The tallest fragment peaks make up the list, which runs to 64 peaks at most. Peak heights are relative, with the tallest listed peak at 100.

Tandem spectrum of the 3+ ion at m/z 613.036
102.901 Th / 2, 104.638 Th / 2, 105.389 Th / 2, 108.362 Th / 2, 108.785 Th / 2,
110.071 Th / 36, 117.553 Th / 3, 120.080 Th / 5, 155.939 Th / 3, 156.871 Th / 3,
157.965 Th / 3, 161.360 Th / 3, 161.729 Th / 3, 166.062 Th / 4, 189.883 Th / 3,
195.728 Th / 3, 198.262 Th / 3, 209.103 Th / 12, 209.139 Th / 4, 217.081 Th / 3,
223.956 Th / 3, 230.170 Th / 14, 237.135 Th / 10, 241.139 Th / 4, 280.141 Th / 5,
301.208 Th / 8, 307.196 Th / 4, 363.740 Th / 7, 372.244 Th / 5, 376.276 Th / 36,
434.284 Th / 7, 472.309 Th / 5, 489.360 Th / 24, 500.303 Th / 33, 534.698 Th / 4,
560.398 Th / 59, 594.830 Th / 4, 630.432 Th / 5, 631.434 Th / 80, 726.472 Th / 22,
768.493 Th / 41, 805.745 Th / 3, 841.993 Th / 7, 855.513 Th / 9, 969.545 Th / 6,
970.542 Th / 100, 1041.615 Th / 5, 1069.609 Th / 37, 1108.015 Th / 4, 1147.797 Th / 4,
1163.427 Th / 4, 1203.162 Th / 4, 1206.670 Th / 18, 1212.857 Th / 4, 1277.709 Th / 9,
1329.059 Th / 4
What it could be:
1. [TMT6plex]-AAQLLEDVHAALK[TMT6plex], 99%
Cleavages seen: 11 of 12
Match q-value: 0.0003
Species: Canis lupus
Precursor neutral mass: 1836.086 Da
Residues whose order the peaks leave open: none
Labelled peaks:
ion	m/z
H immonium	110.071
HA internal	209.103
VH-CO internal	209.139
whole tag	230.170
VH internal	237.135
HAA internal	280.141
b1	301.208
b2	372.244
y1	376.276
y6++	434.284
a3	472.309
y2	489.360
b3	500.303
y3	560.398
b9-H2O++	594.830
y4	631.434
b5	726.472
y5	768.493
b6	855.513
b7	970.542
a8	1041.615
b8	1069.609
b9	1206.670
b10	1277.709

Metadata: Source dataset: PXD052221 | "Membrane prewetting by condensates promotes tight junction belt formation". The analysed material came from Canis lupus familiaris. Recorded for this sample: strain: MDCK-II. Digestion was done with trypsin. Spectrometer: Orbitrap Fusion Lumos.